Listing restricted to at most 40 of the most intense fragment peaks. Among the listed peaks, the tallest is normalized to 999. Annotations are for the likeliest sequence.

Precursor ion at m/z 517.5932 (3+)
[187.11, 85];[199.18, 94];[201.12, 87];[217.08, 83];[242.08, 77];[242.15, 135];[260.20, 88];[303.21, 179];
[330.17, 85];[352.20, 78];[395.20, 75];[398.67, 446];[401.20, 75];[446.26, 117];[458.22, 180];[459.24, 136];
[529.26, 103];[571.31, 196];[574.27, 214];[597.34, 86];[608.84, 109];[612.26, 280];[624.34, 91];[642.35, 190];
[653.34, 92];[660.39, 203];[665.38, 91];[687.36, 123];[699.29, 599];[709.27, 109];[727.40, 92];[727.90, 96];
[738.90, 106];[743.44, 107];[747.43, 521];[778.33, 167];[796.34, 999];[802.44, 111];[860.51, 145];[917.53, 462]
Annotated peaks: {"796.34": "y7", "699.29": "y6", "398.67": "y7++", "612.26": "y5", "571.31": "b5", "642.35": "b6", "458.22": "b4", "778.33": "y7-H2O", "242.15": "int(IQ)", "624.34": "b6-H2O", "330.17": "b3", "217.08": "b2", "395.20": "y3"}
Peptide: TDIQIALPSGC(+57.02)YGR
Confidence: 99%
PTMs: carbamidomethylation on C11
Calculated mass: 1549.7559 Da
Precursor mass error: +1.2 ppm
Share of listed intensity explained: 48%
Bond coverage: 9 of 13
Protein match: Deoxyuridine 5'-triphosphate nucleotidohydrolase, mitochondrial (DUT, P33316)

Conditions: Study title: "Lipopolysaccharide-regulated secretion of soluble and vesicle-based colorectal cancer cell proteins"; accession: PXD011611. Derived from Homo sapiens. Sample conditions: health: colorectal cancer. The protease used was trypsin. Fragment spectra were generated by HCD and measured on Q Exactive.